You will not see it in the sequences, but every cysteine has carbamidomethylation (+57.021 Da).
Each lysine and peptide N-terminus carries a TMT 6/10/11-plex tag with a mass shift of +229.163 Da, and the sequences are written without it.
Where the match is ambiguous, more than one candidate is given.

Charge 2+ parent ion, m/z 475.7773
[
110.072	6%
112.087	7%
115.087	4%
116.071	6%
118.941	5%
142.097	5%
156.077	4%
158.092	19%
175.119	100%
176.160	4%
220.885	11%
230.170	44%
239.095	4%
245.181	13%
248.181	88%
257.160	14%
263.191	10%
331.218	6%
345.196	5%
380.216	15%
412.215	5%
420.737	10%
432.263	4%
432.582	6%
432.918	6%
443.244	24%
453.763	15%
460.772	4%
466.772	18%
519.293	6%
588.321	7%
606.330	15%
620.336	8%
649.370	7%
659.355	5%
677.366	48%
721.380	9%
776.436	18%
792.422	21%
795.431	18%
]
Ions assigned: 175.119 (y1); 677.366 (b5); 230.170 (cleaved tag); 158.092 (y1-17); 776.436 (b6); 466.772 (parent-18^2+); 606.330 (b4); 257.160 (y2-17); 620.336 (y6); 112.087 (imm R-17); 649.370 (a5); 588.321 (b4-18); 331.218 (b1); 519.293 (b3); 659.355 (b5-18); 432.263 (b2)
Peptide matches:
#1 TTSSAVR (near certain, 99%)
Mods: only the fixed ones | Molecular formula: C36[13C]4H72N11[15N]O14 | Calculated mass: 949.5395 Da | Mass error: +0.5 ppm | Explained intensity: 52% | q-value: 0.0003 | Taxon: Oceanidesulfovibrio marinus | Measured neutral mass: 949.540 Da

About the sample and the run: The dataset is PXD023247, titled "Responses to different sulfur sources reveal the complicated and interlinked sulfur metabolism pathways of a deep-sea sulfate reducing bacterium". Derived from Oceanidesulfovibrio marinus. The sample: run type: fraction series; strain: CS1; material: cells. Digestion: trypsin. Measured on Q Exactive Plus (HCD).